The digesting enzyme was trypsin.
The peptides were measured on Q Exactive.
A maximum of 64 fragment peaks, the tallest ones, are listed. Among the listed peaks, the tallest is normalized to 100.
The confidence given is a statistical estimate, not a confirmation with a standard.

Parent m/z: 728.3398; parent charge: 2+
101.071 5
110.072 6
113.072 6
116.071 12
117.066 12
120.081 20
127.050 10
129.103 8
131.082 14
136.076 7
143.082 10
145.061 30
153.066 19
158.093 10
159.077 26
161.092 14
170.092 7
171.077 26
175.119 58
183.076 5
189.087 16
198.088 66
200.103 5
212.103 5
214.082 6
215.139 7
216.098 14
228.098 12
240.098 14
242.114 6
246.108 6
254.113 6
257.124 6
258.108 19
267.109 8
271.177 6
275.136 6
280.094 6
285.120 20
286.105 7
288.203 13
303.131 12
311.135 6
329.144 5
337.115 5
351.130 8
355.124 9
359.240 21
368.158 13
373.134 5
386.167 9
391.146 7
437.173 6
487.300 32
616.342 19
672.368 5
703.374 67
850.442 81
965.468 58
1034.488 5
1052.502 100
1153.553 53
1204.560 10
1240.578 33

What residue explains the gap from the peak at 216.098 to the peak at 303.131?
A residue mass of 87.032, that of serine (S), matches the observed gap of 87.033.

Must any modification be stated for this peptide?
No.

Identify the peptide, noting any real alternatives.
* GSASTSDFSEQALR [near certain, 99%]

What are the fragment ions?
y9 (1052.502), y7 (850.442), y6 (703.374), b3-H2O (198.088), y1 (175.119), y8 (965.468), y10 (1153.553), y11 (1240.578), y4 (487.300), b2 (145.061), int(SA) (159.077), int(ST-H2O) (171.077), y3 (359.240), b4-H2O (285.120), F immonium (120.081), y5 (616.342), int(EQ) (258.108), int(ST) (189.087), int(EQ-H2O) (240.098), b3 (216.098), int(ST-CO) (161.092), int(SA-CO) (131.082), y2 (288.203), a2 (117.066), b4 (303.131), int(SAS-H2O) (228.098), b2-H2O (127.050), y1-NH3 (158.093), b5-H2O (386.167), int(STSD) (391.146), y2-NH3 (271.177), int(SAS) (246.108), a4 (275.136), int(EQA-H2O) (311.135), Q immonium (101.071), y9-H2O (1034.488), int(QA) (200.103), int(EQA) (329.144)

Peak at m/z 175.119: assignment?
The peak at m/z 175.119 is y1: the last residue (R), charge 1+.

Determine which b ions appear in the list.
b2, b3 and b4.